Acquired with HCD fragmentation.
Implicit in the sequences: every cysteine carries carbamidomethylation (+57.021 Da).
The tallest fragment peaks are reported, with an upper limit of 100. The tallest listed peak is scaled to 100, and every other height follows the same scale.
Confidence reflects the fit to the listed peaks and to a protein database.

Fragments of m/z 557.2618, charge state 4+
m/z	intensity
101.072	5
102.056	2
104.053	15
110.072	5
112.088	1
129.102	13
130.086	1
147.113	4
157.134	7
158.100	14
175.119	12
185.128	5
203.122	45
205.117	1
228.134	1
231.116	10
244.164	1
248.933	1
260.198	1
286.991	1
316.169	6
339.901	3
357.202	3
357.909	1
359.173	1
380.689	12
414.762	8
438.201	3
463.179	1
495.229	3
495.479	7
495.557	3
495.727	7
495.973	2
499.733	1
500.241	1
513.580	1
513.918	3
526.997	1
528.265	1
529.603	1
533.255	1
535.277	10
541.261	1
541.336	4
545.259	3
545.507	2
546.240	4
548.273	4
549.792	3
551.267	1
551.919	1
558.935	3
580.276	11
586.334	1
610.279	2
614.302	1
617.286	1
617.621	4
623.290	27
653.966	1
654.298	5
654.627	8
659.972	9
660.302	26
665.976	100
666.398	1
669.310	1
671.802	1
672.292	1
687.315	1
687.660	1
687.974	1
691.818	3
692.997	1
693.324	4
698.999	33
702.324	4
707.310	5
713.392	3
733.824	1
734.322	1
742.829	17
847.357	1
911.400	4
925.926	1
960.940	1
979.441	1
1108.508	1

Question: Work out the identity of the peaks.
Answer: [(101.072, "immonium Q"), (102.056, "immonium E"), (104.053, "immonium M"), (112.088, "immonium R-NH3"), (175.119, "y(1)"), (203.122, "a(2)"), (228.134, "int VQ"), (231.116, "b(2)"), (316.169, "y(5)^2+"), (359.173, "b(3)"), (380.689, "y(6)^2+"), (438.201, "y(7)^2+"), (495.229, "b(8)-H2O^2+"), (495.727, "b(8)-NH3^2+"), (499.733, "y(16)^4+"), (513.580, "y(12)^3+"), (546.240, "y(9)^2+"), (580.276, "y(14)^3+"), (614.302, "y(5)-NH3"), (623.290, "y(15)^3+"), (665.976, "y(16)^3+"), (691.818, "y(11)^2+"), (698.999, "y(17)^3+"), (925.926, "y(15)-NH3^2+")]

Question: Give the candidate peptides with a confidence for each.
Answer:
1. MVQEAERYKSEDEANRDR - firm, 99%